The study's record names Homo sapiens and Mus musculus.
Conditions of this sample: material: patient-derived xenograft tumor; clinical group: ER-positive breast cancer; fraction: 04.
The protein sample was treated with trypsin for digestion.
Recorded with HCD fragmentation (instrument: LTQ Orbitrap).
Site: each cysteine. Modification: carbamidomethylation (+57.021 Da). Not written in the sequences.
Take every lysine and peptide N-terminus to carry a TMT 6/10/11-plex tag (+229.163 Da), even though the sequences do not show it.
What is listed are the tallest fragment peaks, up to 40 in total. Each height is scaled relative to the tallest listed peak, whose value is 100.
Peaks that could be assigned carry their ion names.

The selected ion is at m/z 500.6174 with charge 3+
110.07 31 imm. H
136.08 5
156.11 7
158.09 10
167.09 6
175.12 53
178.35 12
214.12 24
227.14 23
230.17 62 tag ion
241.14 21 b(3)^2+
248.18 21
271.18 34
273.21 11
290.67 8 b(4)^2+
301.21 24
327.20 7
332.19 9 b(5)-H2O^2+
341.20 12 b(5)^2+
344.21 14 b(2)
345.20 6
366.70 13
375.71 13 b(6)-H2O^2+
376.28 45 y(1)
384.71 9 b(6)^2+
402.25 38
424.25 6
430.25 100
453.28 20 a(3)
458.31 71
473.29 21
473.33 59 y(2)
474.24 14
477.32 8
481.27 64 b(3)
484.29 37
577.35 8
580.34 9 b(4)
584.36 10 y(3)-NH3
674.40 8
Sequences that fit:
1. GGHVTSMQPK (99%)
Elemental formula: C59[13C]8H112N16[15N]2O18S
Mass error: -1.9 ppm
Residues whose order the peaks leave open: G1-G2, M7-Q8